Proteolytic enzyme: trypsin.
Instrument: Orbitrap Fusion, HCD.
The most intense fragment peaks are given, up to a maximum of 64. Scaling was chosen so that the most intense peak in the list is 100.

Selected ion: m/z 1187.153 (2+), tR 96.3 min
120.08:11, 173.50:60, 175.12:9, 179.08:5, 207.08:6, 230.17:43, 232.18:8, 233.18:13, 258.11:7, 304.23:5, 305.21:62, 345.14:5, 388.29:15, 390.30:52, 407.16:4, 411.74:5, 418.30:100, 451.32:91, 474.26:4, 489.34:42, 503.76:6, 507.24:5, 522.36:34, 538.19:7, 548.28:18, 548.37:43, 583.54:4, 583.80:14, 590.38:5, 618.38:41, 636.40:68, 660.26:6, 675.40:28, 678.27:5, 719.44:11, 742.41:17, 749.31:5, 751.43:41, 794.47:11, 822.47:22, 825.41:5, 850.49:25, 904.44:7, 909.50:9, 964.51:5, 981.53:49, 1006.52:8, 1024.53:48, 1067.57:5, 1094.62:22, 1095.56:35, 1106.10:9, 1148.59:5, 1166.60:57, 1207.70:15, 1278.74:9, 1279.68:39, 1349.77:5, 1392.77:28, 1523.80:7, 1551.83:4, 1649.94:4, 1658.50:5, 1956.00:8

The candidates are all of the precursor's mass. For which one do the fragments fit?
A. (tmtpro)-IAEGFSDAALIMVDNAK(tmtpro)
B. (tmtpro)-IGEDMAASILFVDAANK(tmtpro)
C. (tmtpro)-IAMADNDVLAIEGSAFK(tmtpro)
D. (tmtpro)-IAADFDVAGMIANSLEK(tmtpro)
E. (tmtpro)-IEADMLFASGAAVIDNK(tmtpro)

Best fit: A
Matched b and y fragment ions: 24 for A, 6 for B, 4 for C, 7 for D and 4 for E.

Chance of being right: 0.99
Peak labels:
y1+ 451.32
y2+ 522.36
y3+ 636.40
y4+ 751.43
y5+ 850.49
y6+ 981.53
y7+ 1094.62
y8+ 1207.70
y9+ 1278.74
y10+ 1349.77
y12+ 1551.83
y16+ 1956.00
b1+ 418.30
b2+ 489.34
b3+ 618.38
b4+ 675.40
b5+ 822.47
b6+ 909.50
b7+ 1024.53
b8+ 1095.56
b9+ 1166.60
b10+ 1279.68
b11+ 1392.77
b12+ 1523.80
y6-NH3+ 964.51
b7-H2O+ 1006.52
b9-H2O+ 1148.59
a1+ 390.30
a3+ 590.38
a5+ 794.47
a8+ 1067.57
internal AEG 258.11
internal SDAA 345.14
internal GFSD 407.16
imm(F) 120.08
cleaved tag 305.21